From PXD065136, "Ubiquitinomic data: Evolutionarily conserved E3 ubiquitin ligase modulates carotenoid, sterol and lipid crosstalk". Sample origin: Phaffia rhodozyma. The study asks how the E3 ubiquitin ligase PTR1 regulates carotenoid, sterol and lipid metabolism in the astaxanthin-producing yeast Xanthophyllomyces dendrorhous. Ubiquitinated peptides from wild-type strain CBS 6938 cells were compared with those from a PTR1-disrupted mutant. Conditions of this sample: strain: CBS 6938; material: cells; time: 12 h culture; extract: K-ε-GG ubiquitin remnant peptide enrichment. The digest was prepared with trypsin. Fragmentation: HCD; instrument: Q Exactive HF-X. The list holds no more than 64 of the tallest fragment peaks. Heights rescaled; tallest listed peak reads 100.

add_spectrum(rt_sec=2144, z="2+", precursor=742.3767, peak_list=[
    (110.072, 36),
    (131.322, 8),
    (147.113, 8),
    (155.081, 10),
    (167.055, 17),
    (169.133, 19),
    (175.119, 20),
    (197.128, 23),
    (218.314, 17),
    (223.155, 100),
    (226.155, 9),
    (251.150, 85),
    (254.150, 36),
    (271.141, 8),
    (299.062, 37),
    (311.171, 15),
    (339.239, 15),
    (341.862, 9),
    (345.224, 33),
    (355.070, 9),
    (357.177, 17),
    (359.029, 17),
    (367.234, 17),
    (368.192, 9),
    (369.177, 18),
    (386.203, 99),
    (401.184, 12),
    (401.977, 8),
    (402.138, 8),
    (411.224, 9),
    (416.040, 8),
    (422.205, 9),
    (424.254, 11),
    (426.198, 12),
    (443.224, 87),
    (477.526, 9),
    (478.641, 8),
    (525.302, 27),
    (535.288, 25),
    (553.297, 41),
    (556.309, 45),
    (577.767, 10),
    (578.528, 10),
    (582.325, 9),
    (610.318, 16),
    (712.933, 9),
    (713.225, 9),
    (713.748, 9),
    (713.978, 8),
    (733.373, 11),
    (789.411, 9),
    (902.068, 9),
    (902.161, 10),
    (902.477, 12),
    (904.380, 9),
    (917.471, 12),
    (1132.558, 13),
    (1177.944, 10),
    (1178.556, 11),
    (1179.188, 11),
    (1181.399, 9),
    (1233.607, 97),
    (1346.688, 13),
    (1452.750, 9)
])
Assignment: HITSQQLSEDGIR
Reliability: confident
Next best: none
Formula: C61H102N20O23; Precursor mass error: -2.6 ppm; Explained intensity: 46%; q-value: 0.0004; Source protein: Histidine biosynthesis trifunctional protein (A0A0F7SME1); Residues: 820-832; Observed mass: 1482.739 Da; Stretches of unproven order: S4-Q5, L7-D10, G11-I12
Peak identities: [(175.119, "y1"), (345.224, "y3"), (789.411, "y7"), (917.471, "y8"), (1132.558, "y10"), (1233.607, "y11"), (1346.688, "y12"), (251.150, "b2"), (443.224, "y4-NH3"), (386.203, "y7-H2O++"), (223.155, "a2"), (733.373, "parent-H2O++"), (110.072, "imm. H")]